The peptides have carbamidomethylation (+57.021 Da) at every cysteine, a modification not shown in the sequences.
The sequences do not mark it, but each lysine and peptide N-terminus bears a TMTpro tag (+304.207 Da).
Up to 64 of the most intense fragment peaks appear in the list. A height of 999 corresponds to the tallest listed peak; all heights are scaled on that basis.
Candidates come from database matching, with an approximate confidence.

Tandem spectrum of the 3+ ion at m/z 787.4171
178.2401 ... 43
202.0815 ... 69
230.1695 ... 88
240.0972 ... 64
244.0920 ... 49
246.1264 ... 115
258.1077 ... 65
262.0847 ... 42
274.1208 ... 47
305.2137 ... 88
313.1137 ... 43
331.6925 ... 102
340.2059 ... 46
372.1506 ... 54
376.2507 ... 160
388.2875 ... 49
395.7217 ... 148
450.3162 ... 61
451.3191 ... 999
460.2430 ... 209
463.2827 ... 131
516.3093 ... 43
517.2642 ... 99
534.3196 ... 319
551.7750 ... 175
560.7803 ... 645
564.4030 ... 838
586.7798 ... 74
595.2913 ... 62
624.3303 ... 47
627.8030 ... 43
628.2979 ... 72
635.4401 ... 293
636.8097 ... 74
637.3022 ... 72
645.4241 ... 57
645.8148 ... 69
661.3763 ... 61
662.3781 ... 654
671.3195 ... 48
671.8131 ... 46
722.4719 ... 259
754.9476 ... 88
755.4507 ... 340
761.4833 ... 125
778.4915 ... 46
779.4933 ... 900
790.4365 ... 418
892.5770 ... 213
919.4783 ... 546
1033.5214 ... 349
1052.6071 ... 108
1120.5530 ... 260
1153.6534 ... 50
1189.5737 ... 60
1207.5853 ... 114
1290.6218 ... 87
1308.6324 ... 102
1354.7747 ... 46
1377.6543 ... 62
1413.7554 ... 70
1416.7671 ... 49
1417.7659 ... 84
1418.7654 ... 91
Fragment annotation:
| m/z | ion |
|---|---|
| 202.0815 | internal NS |
| 240.0972 | internal QE-18 |
| 244.0920 | internal EN |
| 246.1264 | internal CI-28 |
| 258.1077 | internal QE |
| 262.0847 | internal TC |
| 274.1208 | internal CI |
| 305.2137 | whole tag |
| 372.1506 | internal QEN |
| 376.2507 | b1 |
| 451.3191 | y1 |
| 463.2827 | b2 |
| 516.3093 | b3-18 |
| 534.3196 | b3 |
| 564.4030 | y2 |
| 635.4401 | y3 |
| 662.3781 | b4 |
| 722.4719 | y4 |
| 761.4833 | y5-18 |
| 779.4933 | y5 |
| 790.4365 | b5 |
| 892.5770 | y6 |
| 919.4783 | b6 |
| 1033.5214 | b7 |
| 1052.6071 | y7 |
| 1120.5530 | b8 |
| 1153.6534 | y8 |
| 1189.5737 | b9-18 |
| 1207.5853 | b9 |
| 1290.6218 | b10-18 |
| 1308.6324 | b10 |
Candidate: ASAQQENSSTCIGSAIK, probability 0.99
PTMs: only the fixed ones
Molecular formula: C85[13C]14H168N24[15N]4O35S
Theoretical neutral mass: 2359.2299 Da
Precursor error: -0.2 ppm
Matched intensity: 70%
Bonds covered: 16 of 16
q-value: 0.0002
Organism: Homo sapiens
Measured neutral mass: 2359.229 Da
Residues the ladder does not order: none

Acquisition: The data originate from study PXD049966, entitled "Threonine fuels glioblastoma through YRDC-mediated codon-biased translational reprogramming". The sample was sourced from Homo sapiens. Conditions of this sample: strain: GSC456; material: glioblastoma stem cells; health: glioblastoma; fraction: 04. The protein sample was treated with trypsin for digestion. Peptides were fragmented with HCD and the spectra were recorded on Orbitrap Fusion Lumos.